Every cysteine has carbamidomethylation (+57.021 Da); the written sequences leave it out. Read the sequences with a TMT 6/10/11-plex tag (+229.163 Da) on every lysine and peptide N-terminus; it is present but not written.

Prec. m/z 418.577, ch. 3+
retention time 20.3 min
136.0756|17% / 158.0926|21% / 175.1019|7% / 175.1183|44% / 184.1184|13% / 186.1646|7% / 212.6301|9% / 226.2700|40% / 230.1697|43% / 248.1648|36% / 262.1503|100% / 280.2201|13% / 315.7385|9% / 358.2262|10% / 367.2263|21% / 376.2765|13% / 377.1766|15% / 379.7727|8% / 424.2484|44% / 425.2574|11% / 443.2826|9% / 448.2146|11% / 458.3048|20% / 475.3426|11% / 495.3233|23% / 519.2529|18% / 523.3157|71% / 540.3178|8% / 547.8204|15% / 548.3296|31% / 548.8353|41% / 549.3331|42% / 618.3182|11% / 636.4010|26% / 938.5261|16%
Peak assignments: 175.1183 (y1+ +R), 262.1503 (y2+ +S), 377.1766 (y3+ +D), 448.2146 (y4+ +A), 519.2529 (y5+ +A), 618.3182 (y6+ +V), 367.2263 (b1+ +H), 184.1184 (b1++), 424.2484 (b2+ +G), 212.6301 (b2++), 523.3157 (b3+ +V), 636.4010 (b4+ +I), 158.0926 (y1-NH3+), 495.3233 (a3+), 230.1697 (intact tag)
Match: HGVIVAADSR, probability 0.99
Chemical formula: C51[13C]4H93N16[15N]O16
Theoretical neutral mass: 1252.7091 Da
Matched intensity: 56%
Bonds covered: 9 of 9
Protein: Proteasome subunit beta type-5 (PSMB5, P28074)
Location: 69-78
Protein's organism: Homo sapiens

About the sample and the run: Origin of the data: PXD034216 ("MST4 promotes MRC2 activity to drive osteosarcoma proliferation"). The biological source of the sample is Homo sapiens. Sample conditions: strain: SaOS-2; material: osteosarcoma cells; tmt mix: MST4 overexpression and empty vector control, three replicates each. Proteolytic enzyme: trypsin. Data were collected with HCD fragmentation on Orbitrap Fusion.